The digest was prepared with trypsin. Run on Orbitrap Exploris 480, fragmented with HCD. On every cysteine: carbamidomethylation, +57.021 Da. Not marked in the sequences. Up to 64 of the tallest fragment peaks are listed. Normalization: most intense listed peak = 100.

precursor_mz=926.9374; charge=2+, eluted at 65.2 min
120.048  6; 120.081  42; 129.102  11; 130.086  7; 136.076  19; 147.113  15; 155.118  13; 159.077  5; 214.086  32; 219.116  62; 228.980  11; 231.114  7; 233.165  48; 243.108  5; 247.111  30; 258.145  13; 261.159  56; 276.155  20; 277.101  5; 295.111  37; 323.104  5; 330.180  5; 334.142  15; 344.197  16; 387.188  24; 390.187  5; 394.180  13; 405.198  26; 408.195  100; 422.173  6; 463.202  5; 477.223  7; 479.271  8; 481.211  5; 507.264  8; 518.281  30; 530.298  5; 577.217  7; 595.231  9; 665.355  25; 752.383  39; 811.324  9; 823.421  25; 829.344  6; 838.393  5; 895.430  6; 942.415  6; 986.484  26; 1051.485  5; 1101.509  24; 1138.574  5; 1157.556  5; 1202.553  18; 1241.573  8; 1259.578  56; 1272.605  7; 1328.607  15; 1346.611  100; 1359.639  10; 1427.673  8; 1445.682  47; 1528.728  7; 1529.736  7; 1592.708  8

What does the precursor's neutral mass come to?
1851.860 Da, from (m/z − 1.00728) × 2.

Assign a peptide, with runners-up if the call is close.
IFM[Oxidation]VSGTDYASFIEEK (99%)

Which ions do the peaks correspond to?
120.081 immonium F, 129.102 y1-H2O, 130.086 y1-NH3, 136.076 immonium Y, 147.113 y1, 159.077 int(GT), 219.116 int(M[Oxidation]V-CO), 233.165 a2, 247.111 int(M[Oxidation]V), 258.145 y2-H2O, 261.159 b2, 276.155 y2, 295.111 int(FM[Oxidation]), 334.142 int(M[Oxidation]VS), 344.197 b3-CH4SO, 387.188 y3-H2O, 390.187 b3-H2O, 394.180 int(FM[Oxidation]V), 405.198 y3, 408.195 b3, 479.271 a4, 481.211 int(FM[Oxidation]VS), 507.264 b4, 518.281 y4, 530.298 b5-CH4SO, 665.355 y5, 752.383 y6, 823.421 y7, 986.484 y8, 1202.553 y10, 1241.573 y11-H2O, 1259.578 y11, 1328.607 y12-H2O, 1346.611 y12, 1427.673 y13-H2O, 1445.682 y13, 1592.708 y14

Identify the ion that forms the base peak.
Identity of m/z 1346.611: y12 - the last 12 residues (SGTDYASFIEEK), charge 1+.

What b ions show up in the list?
b2, b3 and b4.

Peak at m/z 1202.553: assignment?
Peak at m/z 1202.553, assigned y10: the last 10 residues (TDYASFIEEK), charge 1+.

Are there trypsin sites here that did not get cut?
None were missed.